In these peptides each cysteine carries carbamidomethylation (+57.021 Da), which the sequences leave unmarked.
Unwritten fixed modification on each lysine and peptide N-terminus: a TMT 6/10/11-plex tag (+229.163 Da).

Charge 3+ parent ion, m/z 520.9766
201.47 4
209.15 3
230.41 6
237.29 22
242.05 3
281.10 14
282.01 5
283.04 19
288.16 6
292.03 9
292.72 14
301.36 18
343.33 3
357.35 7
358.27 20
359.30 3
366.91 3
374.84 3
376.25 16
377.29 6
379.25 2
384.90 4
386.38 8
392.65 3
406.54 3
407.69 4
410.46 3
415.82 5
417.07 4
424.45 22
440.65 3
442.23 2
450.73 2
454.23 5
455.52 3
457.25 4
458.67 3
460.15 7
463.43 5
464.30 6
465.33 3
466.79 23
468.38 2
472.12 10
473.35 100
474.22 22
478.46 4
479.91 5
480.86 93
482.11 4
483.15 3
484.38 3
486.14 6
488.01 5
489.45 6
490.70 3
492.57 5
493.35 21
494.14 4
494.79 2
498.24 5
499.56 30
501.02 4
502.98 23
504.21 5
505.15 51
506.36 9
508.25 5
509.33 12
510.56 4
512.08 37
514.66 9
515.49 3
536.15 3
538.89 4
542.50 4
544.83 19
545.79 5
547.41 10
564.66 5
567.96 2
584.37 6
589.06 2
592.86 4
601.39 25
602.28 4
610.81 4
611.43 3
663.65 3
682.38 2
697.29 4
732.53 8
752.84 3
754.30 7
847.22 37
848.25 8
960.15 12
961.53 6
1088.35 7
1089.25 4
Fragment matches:
376.25: y1 +K
473.35: y2 +P
237.29: y2²⁺
601.39: y3 +Q
301.36: y3²⁺
547.41: b3 +FGI
732.53: b5 +GQ
847.22: b6 +D
424.45: b6²⁺
480.86: b7²⁺ +I
544.83: b8²⁺ +Q
474.22: y2 iso1
602.28: y3 iso1
848.25: b6 iso1
Suggested sequence: FGIGQDIQPK
Estimated probability: 0.99
Formula: C66[13C]8H119N15[15N]2O19 | Precursor mass error: +0.2 ppm | Explained intensity: 40%

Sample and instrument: Taxon: Homo sapiens. Experimental condition: run type: fraction series; material: hiPSC-derived pancreatic endocrine cells and adult pancreatic islets (mixed in TMT pool); extract: basic pH reversed-phase peptide fraction. Peptides were produced with trypsin as the protease. Fragmentation was carried out by CID, with Orbitrap Fusion as the instrument. Fragment masses are of low resolution, good to about 0.5 m/z.